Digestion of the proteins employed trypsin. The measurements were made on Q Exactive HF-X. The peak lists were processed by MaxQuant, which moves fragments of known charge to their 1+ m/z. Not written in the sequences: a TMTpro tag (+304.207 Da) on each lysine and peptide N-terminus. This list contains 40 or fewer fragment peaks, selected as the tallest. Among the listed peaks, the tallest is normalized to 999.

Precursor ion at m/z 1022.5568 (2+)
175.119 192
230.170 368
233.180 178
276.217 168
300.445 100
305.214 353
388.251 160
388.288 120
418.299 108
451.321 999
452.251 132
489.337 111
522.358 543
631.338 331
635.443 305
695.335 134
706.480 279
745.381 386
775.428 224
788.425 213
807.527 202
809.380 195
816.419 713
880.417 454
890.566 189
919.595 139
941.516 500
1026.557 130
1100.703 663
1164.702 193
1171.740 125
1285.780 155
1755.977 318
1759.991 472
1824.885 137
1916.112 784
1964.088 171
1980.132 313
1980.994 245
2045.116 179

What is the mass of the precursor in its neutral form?
Take the m/z, subtract 1.00728, multiply what remains by 2, and you get 2043.099 Da.

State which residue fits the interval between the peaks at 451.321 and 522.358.
Taking the difference yields 71.037, in agreement with alanine (A), residue mass 71.037.

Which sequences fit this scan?
M(ox)QDNAPLM(ox)TALAK
Match confidence: confident
Next best: none found

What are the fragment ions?
305.214 (intact tag), 451.321 (y1), 452.251 (b1), 522.358 (y2), 631.338 (b3-CH4SO), 635.443 (y3), 695.335 (b3), 706.480 (y4), 745.381 (b4-CH4SO), 788.425 (y12-NH3^2), 807.527 (y5), 809.380 (b4), 816.419 (b5-CH4SO), 880.417 (b5), 890.566 (y6-CH4SO), 1026.557 (b7-CH4SO), 1100.703 (y8-CH4SO), 1164.702 (y8), 1171.740 (y9-CH4SO), 1285.780 (y10-CH4SO)

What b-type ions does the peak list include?
b1, b3, b4 and b5.